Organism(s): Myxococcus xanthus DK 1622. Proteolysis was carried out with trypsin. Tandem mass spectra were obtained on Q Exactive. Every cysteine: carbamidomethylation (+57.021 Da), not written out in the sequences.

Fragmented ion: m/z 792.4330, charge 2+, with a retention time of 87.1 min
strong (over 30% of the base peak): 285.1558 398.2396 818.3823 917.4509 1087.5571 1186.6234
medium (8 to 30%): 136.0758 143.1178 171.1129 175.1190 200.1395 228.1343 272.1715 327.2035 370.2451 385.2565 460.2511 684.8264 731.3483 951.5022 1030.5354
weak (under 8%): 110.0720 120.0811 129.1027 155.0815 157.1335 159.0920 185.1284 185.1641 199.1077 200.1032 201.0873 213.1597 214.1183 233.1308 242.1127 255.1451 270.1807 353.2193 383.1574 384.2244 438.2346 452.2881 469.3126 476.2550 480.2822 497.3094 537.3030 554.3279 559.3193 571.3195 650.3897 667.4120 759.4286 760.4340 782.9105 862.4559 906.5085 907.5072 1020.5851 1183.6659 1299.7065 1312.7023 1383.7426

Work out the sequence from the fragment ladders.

The precursor's neutral mass is 1582.851 Da, given m/z 792.4330 and charge 2+.

y ladder as read from the C-terminus, with water plus a proton (19.018) as the base:
y1 175.1190: +156.1012 = R
y2 272.1715: +97.0525 = P
y3 385.2565: +113.0850 = L/I
y ion 571.3195: +186.0630 = maybe W, or A + D, or E + G; order not shown
y ion 731.3483: +160.0288 = C(+57.02)
y ion 818.3823: +87.0340 = S
y ion 917.4509: +99.0686 = V
y ion 1030.5354: +113.0845 = L/I
y ion 1087.5571: +57.0217 = G
y ion 1186.6234: +99.0663 = V
y ion 1299.7065: +113.0831 = L/I
Interval from the last y ion to the full peptide (MH+): 284.15 = maybe Q + R; order not shown

b series, read from the N-terminus, beginning at a proton (1.007):
b2 171.1129: +170.1056 = maybe A + V, or G + L/I; order not shown
b3 285.1558: +114.0429 = N
b4 398.2396: +113.0838 = L/I
b5 497.3094: +99.0698 = V
b6 554.3279: +57.0185 = G
b7 667.4120: +113.0841 = L/I
b ion 1312.7023: +645.2903 = an unassigned stretch
What is left from the last b ion to MH+ less water: 253.15 = maybe P + R; order not shown

That gives <170.1056>NLVGLVSC<186.0630>LPR; these steps do not settle the rest. Read L as L or I.

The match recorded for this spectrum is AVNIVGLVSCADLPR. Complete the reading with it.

AV accounts for the 170.1056 gap (calc. 170.106).
AD accounts for the 186.0630 gap (calc. 186.064).
Its calculated mass is 1582.850 Da, and the precursor gives 1582.851.

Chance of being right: 99%
Fragment matches: 143.1178 [a2]; 171.1129 [b2]; 175.1190 [y1]; 185.1641 [internal IV-CO]; 200.1395 [internal NI-CO]; 213.1597 [internal IV]; 214.1183 [internal VN]; 228.1343 [internal NI]; 255.1451 [y2-NH3]; 270.1807 [internal IVG]; 272.1715 [y2]; 285.1558 [b3]; 327.2035 [internal VNI]; 370.2451 [a4]; 384.2244 [internal NIVG]; 385.2565 [y3]; 398.2396 [b4]; 469.3126 [a5]; 480.2822 [b5-NH3]; 497.3094 [b5]; 537.3030 [b6-NH3]; 554.3279 [b6]; 571.3195 [y5]; 650.3897 [b7-NH3]; 667.4120 [b7]; 731.3483 [y6]; 818.3823 [y7]; 917.4509 [y8]; 1030.5354 [y9]; 1087.5571 [y10]; 1186.6234 [y11]; 1299.7065 [y12]; 1312.7023 [b13]